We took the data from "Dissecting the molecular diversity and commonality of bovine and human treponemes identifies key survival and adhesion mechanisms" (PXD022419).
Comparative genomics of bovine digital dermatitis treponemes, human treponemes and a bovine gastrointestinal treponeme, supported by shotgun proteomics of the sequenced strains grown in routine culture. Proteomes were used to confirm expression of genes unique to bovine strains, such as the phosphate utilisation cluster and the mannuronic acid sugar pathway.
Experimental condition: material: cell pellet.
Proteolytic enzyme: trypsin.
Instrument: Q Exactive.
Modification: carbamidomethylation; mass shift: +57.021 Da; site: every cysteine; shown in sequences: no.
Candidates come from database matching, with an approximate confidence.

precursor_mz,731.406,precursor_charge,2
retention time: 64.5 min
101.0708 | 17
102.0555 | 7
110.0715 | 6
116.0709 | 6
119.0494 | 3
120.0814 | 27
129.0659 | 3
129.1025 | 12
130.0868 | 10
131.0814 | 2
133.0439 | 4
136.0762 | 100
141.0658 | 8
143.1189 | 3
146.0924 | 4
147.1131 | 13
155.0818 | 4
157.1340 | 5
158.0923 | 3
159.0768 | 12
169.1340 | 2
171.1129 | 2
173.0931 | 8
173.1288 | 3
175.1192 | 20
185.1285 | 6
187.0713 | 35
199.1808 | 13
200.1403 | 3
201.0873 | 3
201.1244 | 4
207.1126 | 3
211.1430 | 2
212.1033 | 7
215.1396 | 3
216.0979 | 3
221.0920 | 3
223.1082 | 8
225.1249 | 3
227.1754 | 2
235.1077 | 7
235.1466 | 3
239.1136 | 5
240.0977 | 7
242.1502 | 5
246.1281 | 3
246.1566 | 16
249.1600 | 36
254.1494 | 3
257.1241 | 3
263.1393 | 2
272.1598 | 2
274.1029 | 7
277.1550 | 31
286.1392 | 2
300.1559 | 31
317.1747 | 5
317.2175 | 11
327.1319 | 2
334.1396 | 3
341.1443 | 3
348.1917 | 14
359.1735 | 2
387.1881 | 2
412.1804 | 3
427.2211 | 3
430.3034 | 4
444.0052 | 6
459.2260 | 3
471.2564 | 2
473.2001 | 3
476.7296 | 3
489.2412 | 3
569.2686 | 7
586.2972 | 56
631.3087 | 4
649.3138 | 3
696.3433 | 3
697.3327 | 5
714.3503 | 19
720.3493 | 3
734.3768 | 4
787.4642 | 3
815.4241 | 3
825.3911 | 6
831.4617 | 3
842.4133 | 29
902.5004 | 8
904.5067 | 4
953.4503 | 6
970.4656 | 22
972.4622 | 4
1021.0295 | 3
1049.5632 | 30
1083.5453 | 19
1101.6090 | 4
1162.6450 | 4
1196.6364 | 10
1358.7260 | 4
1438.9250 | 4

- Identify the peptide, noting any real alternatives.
  GELIFDATNAIGIK
Est. probability: 0.99
Alternatives: none in contention

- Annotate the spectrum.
  E immonium (102.0555) | F immonium (120.0814) | y1-H2O (129.1025) | y1-NH3 (130.0868) | y1 (147.1131) | a2 (159.0768) | b2 (187.0713) | internal AIG (242.1502) | a3 (272.1598) | b3 (300.1559) | y3 (317.2175) | internal FDA (334.1396) | y4 (430.3034) | y8 (787.4642) | y9 (902.5004) | y10 (1049.5632) | y11 (1162.6450)
Further peaks fit a co-eluting peptide: LYALSADVYLLQQQPNEAR (3+, m/z 731.38): y1 (175.1192) | y2 (246.1566) | b2 (277.1550) | b3 (348.1917) | y4 (489.2412) | y5 (586.2972) | y6 (714.3503) | b7 (734.3768) | y7 (842.4133) | y8 (970.4656) | y10 (1196.6364)